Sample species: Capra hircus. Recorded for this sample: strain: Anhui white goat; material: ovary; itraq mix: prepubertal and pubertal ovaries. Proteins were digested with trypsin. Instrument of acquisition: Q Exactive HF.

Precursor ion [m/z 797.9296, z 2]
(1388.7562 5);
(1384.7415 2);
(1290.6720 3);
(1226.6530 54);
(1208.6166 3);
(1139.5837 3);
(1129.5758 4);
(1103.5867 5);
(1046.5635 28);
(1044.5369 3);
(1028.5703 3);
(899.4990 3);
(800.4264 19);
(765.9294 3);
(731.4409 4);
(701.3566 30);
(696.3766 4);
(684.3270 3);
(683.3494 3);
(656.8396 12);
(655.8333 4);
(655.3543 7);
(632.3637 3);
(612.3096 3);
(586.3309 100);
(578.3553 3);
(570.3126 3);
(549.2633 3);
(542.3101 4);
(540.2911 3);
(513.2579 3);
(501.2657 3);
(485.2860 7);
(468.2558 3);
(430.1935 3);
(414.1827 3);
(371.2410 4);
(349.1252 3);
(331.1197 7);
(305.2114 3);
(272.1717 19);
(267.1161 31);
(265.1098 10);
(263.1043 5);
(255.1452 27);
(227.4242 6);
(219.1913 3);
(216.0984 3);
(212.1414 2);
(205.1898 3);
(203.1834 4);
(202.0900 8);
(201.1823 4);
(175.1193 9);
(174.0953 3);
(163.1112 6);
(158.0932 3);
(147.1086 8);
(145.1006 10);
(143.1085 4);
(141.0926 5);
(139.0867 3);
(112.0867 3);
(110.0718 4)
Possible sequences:
* (+304.21)-PM(+15.99)FVVN(+0.98)TNVPR (favoured)
* (+304.21)-P(+15.99)MFVVN(+0.98)TNVPR (outside chance)
Too few site-determining ions to place the modification firmly.
Taxon: Capra hircus
Precursor neutral mass: 1593.845 Da
Annotated peaks for the leading candidate: 112.0867 [imm. R-17] | 158.0932 [y1-17] | 175.1193 [y1] | 216.0984 [int TN] | 255.1452 [y2-17] | 272.1717 [y2] | 305.2114 [cleaved tag] | 371.2410 [y3] | 430.1935 [int VN(+0.98)TN] | 468.2558 [y4-17] | 485.2860 [y4] | 586.3309 [y5] | 683.3494 [y6-18] | 684.3270 [y6-17] | 696.3766 [b3] | 701.3566 [y6] | 731.4409 [b4-64] | 765.9294 [prec-64^2] | 800.4264 [y7] | 899.4990 [y8] | 1046.5635 [y9]